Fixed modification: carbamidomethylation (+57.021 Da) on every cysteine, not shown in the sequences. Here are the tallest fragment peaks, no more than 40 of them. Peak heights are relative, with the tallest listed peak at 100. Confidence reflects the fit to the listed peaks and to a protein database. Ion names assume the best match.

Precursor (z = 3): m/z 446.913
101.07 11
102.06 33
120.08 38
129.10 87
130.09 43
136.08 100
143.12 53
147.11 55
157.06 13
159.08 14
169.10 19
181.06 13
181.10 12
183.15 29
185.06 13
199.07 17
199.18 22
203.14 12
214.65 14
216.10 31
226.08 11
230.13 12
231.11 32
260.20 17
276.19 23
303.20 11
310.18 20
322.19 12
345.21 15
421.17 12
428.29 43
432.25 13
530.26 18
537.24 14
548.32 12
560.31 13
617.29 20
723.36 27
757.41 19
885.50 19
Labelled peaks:
| m/z | ion |
|---|---|
| 102.06 | E immonium |
| 129.10 | y1-H2O |
| 130.09 | y1-NH3 |
| 147.11 | y1 |
| 214.65 | y4++ |
| 216.10 | a2 |
| 226.08 | b2-H2O |
| 260.20 | y2 |
| 428.29 | y4 |
| 548.32 | y10++ |
| 757.41 | y7 |
| 885.50 | y8 |
Leading candidate: NEPLKEEAPALK
ID confidence: 99%
Also possible: n/a
PTMs: none
Formula: C59H99N15O20
Calculated monoisotopic mass: 1337.7191 Da
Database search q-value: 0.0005
Stretches of unproven order: N1-E2, P3-L4, E6-A8, P9-A10

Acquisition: Proteolysis was carried out with trypsin. Measured on Q Exactive.